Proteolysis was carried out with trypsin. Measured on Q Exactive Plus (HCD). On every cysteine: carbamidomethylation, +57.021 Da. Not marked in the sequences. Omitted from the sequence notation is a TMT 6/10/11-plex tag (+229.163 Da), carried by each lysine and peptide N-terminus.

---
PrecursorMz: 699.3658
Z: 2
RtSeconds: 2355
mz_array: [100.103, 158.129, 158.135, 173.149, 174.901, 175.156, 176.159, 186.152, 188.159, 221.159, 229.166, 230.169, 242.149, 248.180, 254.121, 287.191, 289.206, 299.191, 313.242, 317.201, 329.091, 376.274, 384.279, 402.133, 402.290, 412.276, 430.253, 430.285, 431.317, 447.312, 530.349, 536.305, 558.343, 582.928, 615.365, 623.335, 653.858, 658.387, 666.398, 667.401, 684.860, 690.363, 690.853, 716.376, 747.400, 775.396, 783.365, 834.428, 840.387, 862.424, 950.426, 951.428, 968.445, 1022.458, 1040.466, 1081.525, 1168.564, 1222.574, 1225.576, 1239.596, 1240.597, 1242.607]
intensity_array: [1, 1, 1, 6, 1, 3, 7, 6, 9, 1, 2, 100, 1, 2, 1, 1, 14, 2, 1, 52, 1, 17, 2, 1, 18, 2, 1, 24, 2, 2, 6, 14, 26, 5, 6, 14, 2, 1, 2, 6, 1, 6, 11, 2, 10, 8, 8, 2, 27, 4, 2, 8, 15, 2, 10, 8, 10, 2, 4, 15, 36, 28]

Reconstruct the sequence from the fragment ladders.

Precursor record: m/z 699.3658 | charge 2+ | neutral mass 1396.717 Da.

For the y series, read from the C-terminus and start from water plus a proton (19.018):
y1 376.274: +357.256 = K(+229.16)
y2 536.305: +160.031 = C(+57.02)
y3 623.335: +87.030 = S
y4 783.365: +160.030 = C(+57.02)
y5 840.387: +57.022 = G
y6 968.445: +128.058 = Q
y7 1081.525: +113.080 = L/I
Last y -> MH+ (whole peptide): 316.20 = S with the terminal +229.16

From a start of one proton (1.007), the b ions read from the N-terminal end:
b1 317.201: +316.194 = S with the terminal +229.16
b2 430.285: +113.084 = L/I
b3 558.343: +128.058 = Q
b4 615.365: +57.022 = G
b5 775.396: +160.031 = C(+57.02)
b6 862.424: +87.028 = S
b7 1022.458: +160.034 = C(+57.02)
Beyond the last b ion, up to the whole peptide (MH+, less water): 357.26 = K(+229.16)

So the match is SIQGCSCK, and its mass works out to 1396.721 Da. The steps do not tell L from I, so the letters chosen there are not shown by the ladders.

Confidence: 0.99
Fragment assignments:
ion	m/z
intact tag	230.17
internal IQ	242.15
a1	289.21
b1	317.20
y1	376.27
a2	402.29
b2-H2O	412.28
b2	430.29
a3	530.35
y2	536.31
b3	558.34
b4	615.37
y3	623.34
prec-H2O(2+)	690.36
prec-NH3(2+)	690.85
a5	747.40
b5	775.40
y4	783.37
a6	834.43
y5	840.39
b6	862.42
y6-H2O	950.43
y6-NH3	951.43
y6	968.45
b7	1022.46
y7	1081.53